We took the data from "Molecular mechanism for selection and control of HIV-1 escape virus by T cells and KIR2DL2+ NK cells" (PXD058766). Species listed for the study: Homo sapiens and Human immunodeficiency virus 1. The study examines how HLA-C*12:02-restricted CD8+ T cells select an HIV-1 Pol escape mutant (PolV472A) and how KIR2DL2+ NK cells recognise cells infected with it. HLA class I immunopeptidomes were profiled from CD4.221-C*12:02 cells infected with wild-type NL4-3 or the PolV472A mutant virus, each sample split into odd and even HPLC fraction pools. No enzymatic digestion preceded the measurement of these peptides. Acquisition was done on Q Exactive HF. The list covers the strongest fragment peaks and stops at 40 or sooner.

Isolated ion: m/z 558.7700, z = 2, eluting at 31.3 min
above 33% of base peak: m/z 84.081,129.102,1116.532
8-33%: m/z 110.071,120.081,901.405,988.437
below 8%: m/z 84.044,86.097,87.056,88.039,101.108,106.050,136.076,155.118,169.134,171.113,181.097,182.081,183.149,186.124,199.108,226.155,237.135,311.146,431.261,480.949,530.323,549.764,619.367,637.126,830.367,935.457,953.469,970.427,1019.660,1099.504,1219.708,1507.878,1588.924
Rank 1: KSASFREEY (0.99)
Modifications: none | Molecular formula: C49H73N13O17 | Monoisotopic mass: 1115.5247 Da | Explained intensity: 57% | Bonds covered: 4 of 8 | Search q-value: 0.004 | Protein: Plasminogen activator inhibitor 2 (SERPINB2, P05120) | Observed mass: 1115.525 Da | Residues whose order the peaks leave open: S4-E8
What each peak is: 84.044 (E-H2O immonium), 84.081 (K-NH3 immonium), 101.108 (a1), 120.081 (F immonium), 136.076 (Y immonium), 182.081 (y1), 199.108 (b2-NH3), 549.764 (p-H2O(2+)), 830.367 (y6), 901.405 (y7), 935.457 (b8), 970.427 (y8-H2O), 988.437 (y8), 1116.532 (p)